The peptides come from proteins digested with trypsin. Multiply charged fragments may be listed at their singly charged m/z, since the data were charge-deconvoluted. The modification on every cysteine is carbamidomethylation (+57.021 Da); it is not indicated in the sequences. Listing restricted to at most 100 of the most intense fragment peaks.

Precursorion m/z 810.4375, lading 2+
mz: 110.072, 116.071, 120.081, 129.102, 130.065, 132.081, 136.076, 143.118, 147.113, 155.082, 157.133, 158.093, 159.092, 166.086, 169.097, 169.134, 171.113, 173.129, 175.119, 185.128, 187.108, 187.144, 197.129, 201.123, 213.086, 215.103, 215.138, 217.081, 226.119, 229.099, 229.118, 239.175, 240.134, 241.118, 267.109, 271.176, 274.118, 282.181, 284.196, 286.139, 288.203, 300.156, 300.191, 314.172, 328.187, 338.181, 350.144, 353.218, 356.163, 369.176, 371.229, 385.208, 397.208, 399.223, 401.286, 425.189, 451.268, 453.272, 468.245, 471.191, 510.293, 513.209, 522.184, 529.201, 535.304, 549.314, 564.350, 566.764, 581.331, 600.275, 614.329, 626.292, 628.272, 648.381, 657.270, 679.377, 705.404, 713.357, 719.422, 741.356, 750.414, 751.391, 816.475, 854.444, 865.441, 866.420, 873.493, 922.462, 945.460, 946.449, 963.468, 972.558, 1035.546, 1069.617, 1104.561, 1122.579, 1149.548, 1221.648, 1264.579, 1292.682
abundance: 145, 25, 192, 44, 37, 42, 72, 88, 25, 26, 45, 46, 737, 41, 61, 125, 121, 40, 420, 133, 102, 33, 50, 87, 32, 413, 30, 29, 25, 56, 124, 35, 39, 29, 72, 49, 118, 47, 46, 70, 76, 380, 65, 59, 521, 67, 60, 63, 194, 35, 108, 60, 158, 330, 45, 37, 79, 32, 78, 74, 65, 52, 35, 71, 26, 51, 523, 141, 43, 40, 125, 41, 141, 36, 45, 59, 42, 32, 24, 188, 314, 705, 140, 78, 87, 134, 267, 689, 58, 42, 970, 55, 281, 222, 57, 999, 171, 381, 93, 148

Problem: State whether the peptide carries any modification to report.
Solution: Nope.

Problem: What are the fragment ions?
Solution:
y1 +R 175.119
y2 +L 288.203
y3 +I 401.286
y4 +Y 564.350
y5 +D 679.377
y6 +A 750.414
y7 +D 865.441
y8 +G 922.462
y9 +L 1035.546
y10 +S 1122.579
y11 +V 1221.648
y12 +A 1292.682
b2 +VD 215.103
b3 +L 328.187
b4 +A 399.223
y1-NH3 158.093
y2-NH3 271.176
y10-H2O 1104.561
a2 187.108
a3 300.191
a4 371.229
int(AV-CO) 143.118
int(LA-CO) 157.133
int(AV) 171.113
int(SL-CO) 173.129
int(LA) 185.128
int(SL) 201.123
int(DL) 229.118
int(LAV) 284.196
int(LGD) 286.139
int(DLA) 300.156
immonium Y 136.076

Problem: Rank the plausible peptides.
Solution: VDLAVSLGDADYILR (almost certain)

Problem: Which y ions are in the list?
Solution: y1, y2, y3, y4, y5, y6, y7, y8, y9, y10, y11 and y12.